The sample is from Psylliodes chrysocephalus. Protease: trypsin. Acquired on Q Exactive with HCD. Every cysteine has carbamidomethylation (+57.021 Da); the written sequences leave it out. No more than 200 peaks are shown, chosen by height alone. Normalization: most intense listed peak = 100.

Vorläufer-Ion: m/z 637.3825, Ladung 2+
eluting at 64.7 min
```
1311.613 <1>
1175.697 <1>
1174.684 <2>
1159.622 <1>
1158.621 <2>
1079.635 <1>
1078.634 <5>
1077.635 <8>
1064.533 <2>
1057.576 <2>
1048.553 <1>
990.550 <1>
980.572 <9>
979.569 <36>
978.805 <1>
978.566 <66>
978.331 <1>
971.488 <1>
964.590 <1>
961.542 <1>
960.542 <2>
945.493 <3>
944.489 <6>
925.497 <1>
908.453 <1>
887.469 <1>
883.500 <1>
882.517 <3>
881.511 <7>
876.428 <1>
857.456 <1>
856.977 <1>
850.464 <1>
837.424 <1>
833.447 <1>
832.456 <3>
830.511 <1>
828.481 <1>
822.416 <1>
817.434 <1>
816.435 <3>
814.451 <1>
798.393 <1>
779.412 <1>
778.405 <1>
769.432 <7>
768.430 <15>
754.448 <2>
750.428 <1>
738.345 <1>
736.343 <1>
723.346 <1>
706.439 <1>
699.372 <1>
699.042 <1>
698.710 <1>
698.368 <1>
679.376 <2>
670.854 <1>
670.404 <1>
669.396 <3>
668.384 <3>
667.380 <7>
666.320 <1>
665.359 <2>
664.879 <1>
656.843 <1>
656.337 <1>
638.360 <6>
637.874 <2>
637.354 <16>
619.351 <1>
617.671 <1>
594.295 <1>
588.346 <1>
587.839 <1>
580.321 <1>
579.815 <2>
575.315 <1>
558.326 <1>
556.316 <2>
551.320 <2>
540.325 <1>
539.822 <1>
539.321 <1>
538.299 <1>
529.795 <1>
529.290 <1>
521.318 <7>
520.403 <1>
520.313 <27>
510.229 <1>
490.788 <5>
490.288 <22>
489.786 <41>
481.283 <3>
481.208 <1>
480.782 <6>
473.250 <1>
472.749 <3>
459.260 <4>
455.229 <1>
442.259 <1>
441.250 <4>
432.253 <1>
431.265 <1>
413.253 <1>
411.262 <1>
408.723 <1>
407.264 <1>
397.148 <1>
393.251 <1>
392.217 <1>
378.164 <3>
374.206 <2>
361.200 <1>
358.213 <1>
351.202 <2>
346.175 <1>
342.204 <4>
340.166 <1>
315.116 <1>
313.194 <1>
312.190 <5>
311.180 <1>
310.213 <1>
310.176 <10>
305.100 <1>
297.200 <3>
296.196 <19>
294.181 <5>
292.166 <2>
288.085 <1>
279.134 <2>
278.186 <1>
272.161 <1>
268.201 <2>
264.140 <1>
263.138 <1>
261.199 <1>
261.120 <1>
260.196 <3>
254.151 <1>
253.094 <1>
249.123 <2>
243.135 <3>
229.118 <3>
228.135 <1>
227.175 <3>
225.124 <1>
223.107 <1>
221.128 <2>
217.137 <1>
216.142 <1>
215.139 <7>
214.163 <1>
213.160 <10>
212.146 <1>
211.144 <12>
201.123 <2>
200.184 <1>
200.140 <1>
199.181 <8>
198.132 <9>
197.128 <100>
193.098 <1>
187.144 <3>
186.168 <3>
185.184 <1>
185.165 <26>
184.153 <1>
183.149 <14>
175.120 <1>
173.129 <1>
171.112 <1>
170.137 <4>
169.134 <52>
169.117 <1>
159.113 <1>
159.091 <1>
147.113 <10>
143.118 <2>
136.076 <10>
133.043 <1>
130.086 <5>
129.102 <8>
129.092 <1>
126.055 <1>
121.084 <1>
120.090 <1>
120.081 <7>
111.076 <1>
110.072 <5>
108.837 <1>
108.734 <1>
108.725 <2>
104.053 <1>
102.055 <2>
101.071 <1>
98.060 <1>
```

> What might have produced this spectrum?
VPVPLTFPIYK
Match confidence: 99%

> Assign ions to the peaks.
ion	m/z
b2	197.128
y8	978.566
a2	169.134
y8++	489.786
y8 isotope	979.569
y4	520.313
y8++ isotope	490.288
b3	296.196
y6	768.430
int PL-CO	183.149
int PL	211.144
imm. Y	136.076
y1	147.113
y2	310.176
b2 isotope	198.132
y8 2nd isotope	980.572
y9	1077.635
y1-H2O	129.102
imm. F	120.081
y5	667.380
y4 isotope	521.318
int LT	215.139
y7	881.511
y6 isotope	769.432
y8-H2O++	480.782
y8++ 2nd isotope	490.788
y9 isotope	1078.634
y1-NH3	130.086
int PLT	312.190
int PLTF	459.260
a2 isotope	170.137
y8-H2O++ isotope	481.283
y7 isotope	882.517
b3 isotope	297.200
int PLTFPI	669.396
int LT-CO	187.144
y5 isotope	668.384
int PIY	374.206
a3	268.201
int TF-CO	221.128
int TF	249.123
b7	754.448
int PLTFP	556.316
y2-H2O	292.166
y10	1174.684
b9	964.590
y2 isotope	311.180
y9++	539.321
int VPL	310.213
int PLTFPI isotope	670.404
y10 isotope	1175.697
int TFP	346.175
b4	393.251
y9++ isotope	539.822
y9 2nd isotope	1079.635
int PL-CO isotope	184.153
imm. F isotope	121.084
b3-H2O	278.186
int PL isotope	212.146
int LT isotope	216.142
int PLT isotope	313.194
int PVPL	407.264
int VPLT	411.262
y9++ 2nd isotope	540.325
y7-H2O++	432.253
int FPI	358.213
Apparently also in the isolation window: LVEIVGSHDLGVGITLGAHQSIGFK, 4+, precursor 637.60. Ions: b2 213.160, y2 294.181, b3 342.204, y3 351.202, y5 551.320, y6 679.376, y7 816.435, y8 887.469, y9 944.489, y10 1057.576, y11 1158.621